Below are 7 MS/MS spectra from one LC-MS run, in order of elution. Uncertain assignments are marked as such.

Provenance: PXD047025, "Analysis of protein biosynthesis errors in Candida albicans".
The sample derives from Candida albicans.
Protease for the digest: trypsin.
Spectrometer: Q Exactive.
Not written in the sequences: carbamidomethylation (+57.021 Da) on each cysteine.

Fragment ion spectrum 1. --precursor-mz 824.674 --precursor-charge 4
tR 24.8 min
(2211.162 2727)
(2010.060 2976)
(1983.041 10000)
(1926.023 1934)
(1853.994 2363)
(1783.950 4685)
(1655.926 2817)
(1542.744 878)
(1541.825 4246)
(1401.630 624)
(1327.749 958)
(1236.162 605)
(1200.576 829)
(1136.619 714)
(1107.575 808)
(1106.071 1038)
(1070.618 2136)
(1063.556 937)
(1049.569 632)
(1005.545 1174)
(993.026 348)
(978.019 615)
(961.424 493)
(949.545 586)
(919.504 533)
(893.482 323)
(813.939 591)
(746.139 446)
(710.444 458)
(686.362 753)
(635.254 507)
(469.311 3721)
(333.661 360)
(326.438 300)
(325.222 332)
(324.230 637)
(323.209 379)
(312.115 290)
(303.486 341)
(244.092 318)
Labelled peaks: {"686.362": "b12++", "1541.825": "b14", "1783.950": "b16", "1926.023": "b18", "1983.041": "b19", "2211.162": "b21", "1106.071": "b21++", "244.092": "int. DQ"}
Sequences that fit:
- FRAPEALFRPADLGLEAAGIDQTTFNSIM[Oxidation]K [0.60]
Further peaks fit a co-eluting peptide: TIIATPILAEFLGDYSFIEKPIEYVPPKK/4 at m/z 823.96, with y4 469.311, b7 710.444, y9 1070.618, y17 2010.060

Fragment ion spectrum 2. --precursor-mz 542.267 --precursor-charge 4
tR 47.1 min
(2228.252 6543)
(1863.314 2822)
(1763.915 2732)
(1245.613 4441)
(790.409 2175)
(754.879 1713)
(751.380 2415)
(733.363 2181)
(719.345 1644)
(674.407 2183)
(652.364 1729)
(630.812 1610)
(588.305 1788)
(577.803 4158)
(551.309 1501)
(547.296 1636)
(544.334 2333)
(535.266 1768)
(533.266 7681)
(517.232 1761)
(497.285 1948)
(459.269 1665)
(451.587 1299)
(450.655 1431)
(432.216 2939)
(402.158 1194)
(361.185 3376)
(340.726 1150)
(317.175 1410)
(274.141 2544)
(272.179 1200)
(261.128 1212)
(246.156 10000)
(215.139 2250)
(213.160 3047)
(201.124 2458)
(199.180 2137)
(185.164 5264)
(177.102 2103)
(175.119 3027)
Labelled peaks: {"175.119": "y1", "246.156": "y2", "361.185": "y3", "432.216": "y4", "533.266": "y5", "790.409": "y8", "213.160": "b2", "1245.613": "b11", "185.164": "a2"}
Sequences that fit:
- IVEIDHHIGCAMSGLTADAR [0.90]
PTMs: only the fixed ones
Calculated mass: 2165.0358 Da
Matched intensity: 39%
Order not shown by the fragments: I1-V2, E3-A11, S13-L15

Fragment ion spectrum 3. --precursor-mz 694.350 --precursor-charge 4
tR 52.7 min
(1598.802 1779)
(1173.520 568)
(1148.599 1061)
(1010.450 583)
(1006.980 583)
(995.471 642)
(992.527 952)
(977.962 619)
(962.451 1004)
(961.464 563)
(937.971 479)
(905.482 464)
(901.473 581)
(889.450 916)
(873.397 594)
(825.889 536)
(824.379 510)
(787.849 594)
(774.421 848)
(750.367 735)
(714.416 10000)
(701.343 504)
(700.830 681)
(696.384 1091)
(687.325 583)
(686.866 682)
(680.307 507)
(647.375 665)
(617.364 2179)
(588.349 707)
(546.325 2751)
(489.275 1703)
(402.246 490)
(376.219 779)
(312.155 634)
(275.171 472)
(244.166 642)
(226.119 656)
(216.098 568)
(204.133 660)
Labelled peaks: {"204.133": "y2", "275.171": "y3", "376.219": "y4", "546.325": "y6", "617.364": "y7", "714.416": "y8", "700.830": "b12++", "750.367": "b13++", "1598.802": "b14", "937.971": "b16++", "995.471": "b17++", "312.155": "b3-H2O", "226.119": "int. PAG"}
Sequences that fit:
- DTLGYHDAHYKVVVFEDAPAGITAGK [0.90]
PTMs: none
Calculated mass: 2773.3711 Da
Matched intensity: 54%
Order not shown by the fragments: D1-V12, F15-E16, G21-I22, G25-K26

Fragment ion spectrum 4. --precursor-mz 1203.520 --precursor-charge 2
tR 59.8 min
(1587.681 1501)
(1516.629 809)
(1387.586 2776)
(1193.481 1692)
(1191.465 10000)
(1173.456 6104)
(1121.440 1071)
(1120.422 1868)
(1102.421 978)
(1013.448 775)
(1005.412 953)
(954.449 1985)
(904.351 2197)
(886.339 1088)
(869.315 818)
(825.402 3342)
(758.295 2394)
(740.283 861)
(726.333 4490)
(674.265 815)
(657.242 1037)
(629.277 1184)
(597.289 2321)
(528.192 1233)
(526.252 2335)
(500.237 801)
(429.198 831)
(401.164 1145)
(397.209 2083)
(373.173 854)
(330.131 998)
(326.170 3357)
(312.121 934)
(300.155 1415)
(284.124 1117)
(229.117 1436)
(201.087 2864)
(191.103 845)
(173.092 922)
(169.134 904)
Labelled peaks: {"191.103": "y2", "674.265": "b6", "904.351": "b8", "1005.412": "b9", "1120.422": "b10", "1191.465": "b11", "1387.586": "b13", "1516.629": "b14", "1587.681": "b15", "173.092": "y2-H2O", "373.173": "y4-H2O", "284.124": "b3-NH3", "528.192": "b5-NH3", "657.242": "b6-NH3", "758.295": "b7-NH3", "886.339": "b8-H2O", "1102.421": "b10-H2O", "1173.456": "b11-H2O", "201.087": "int. AE", "229.117": "int. VE", "300.155": "int. VEA", "312.121": "int. EAE-H2O", "326.170": "int. PVE", "330.131": "int. EAE", "397.209": "int. APVE", "401.164": "int. EAEA", "429.198": "int. VEAE", "526.252": "int. PVEAE", "597.289": "int. PVEAEA"}
Sequences that fit:
- QTAEDETETDAPVEAEAEVEATA [0.90]
PTMs: none
Calculated mass: 2405.0242 Da
Matched intensity: 76%
Order not shown by the fragments: Q1-E6, T7-E8, P12-V13, E16-A21, T22-A23

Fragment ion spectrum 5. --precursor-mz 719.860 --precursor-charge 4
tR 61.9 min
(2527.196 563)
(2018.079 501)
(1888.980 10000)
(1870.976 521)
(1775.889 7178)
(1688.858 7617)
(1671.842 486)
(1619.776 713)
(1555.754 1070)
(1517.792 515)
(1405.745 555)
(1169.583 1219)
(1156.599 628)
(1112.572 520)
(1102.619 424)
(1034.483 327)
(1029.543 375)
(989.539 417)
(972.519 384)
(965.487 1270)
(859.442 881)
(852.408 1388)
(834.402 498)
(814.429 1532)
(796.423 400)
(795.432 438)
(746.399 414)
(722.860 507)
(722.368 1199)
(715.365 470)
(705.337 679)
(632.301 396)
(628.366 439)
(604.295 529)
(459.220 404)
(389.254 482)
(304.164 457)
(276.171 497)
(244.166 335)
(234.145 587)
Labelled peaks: {"234.145": "y2", "722.368": "y6", "859.442": "y7", "972.519": "y8", "1619.776": "y13", "715.365": "b7", "814.429": "b8", "705.337": "y6-NH3", "795.432": "y7-CH4SO", "1555.754": "y13-CH4SO", "796.423": "b8-H2O", "1112.572": "b11-NH3"}
Sequences that fit:
- DALTEKGVITTQAENM[Oxidation]WIHM[Oxidation]DIISK [0.90]
PTMs: oxidation on M16 and oxidation on M20
Calculated mass: 2875.4096 Da
Matched intensity: 19%
Order not shown by the fragments: D1-G7, I9-Q12, A13-W17, M20-I23, S24-K25

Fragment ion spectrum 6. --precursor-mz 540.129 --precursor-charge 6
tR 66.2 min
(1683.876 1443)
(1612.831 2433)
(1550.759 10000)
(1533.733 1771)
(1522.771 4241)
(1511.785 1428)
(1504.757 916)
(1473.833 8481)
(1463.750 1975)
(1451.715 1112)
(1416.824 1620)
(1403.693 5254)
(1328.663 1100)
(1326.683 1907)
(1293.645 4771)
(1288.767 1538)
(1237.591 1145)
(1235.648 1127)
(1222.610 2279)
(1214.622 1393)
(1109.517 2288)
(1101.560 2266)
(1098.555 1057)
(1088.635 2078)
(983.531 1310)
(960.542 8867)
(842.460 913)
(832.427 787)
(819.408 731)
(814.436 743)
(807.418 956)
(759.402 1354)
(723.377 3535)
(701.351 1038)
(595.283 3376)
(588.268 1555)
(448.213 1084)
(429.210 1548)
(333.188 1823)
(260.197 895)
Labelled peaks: {"260.197": "y2", "960.542": "y8", "1088.635": "y9", "1416.824": "y13", "1473.833": "y14", "429.210": "b4", "819.408": "b7", "1403.693": "b13", "1550.759": "b14", "832.427": "b15++", "759.402": "b22+++", "1214.622": "b11-NH3", "1328.663": "b12-H2O", "1533.733": "b14-NH3", "1522.771": "a14", "588.268": "int. PEFVD", "701.351": "int. PEFVDI"}
Sequences that fit:
- NAKDFKDKANVDGFLVGGASLKPEFVDIIK [0.90]
PTMs: none
Calculated mass: 3234.7289 Da
Matched intensity: 56%
Order not shown by the fragments: N1-D4, F5-D7, K8-G13, G18-L21, P23-I28, I29-K30

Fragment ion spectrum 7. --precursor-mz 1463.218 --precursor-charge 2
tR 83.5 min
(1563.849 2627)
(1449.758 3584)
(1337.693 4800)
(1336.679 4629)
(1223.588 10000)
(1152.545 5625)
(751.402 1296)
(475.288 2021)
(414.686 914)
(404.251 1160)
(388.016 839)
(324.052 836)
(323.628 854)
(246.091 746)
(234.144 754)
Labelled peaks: {"234.144": "y2", "404.251": "y4", "475.288": "y5", "751.402": "y7", "1152.545": "y12", "1223.588": "y13", "1336.679": "y14", "1449.758": "y15", "246.091": "b2", "1337.693": "y14 M+1"}
Sequences that fit:
- NMITGTSQADCAILIIAGGTGEFEAGISK [0.90]
PTMs: only the fixed ones
Calculated mass: 2924.4260 Da
Matched intensity: 85%
Order not shown by the fragments: N1-M2, I3-L14, G18-E22, F23-E24, G26-I27, S28-K29